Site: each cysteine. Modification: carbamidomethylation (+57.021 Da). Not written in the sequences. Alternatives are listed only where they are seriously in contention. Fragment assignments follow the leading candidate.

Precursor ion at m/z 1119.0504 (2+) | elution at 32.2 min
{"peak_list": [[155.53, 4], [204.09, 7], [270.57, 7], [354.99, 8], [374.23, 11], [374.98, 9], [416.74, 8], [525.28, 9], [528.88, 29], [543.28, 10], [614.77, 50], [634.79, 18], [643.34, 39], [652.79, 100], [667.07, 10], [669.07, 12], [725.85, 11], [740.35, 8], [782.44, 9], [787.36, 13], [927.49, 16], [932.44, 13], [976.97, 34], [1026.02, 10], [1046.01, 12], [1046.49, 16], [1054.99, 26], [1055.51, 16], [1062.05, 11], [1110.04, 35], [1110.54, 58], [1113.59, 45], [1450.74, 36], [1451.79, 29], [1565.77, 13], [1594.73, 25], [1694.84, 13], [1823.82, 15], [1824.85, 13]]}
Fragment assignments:
ion	m/z
y3 +VQK	374.23
y6 +PGD	643.34
y8 +QR	927.49
y9 +W	1113.59
y12 +SLH	1450.74
y13 +D	1565.77
y14 +E	1694.84
y17++ +VKE	1026.02
b5	543.28
b7 +ED	787.36
b16++	932.44
b18++ +VQ	1046.01
parent-H2O++	1110.04
parent-NH3++	1110.54
Possible peptides:
1. DAVKEEDSLHWQRPGDVQK (prob. 99%)
Modifications: none | Matched intensity: 40% | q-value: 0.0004 | Protein match: Pregnancy zone protein (Pzp, Q61838) | Location: 1185-1203 | Protein's organism: Mus musculus | Residues the ladder does not order: D1-A2, V3-E5, S8-H10, Q12-R13, P14-D16, V17-Q18

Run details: Sample origin: Mus musculus. Sample details: material: plasma-derived exosomes; treatment: macrophage depletion. Proteolytic enzyme: trypsin. Instrument: Q Exactive.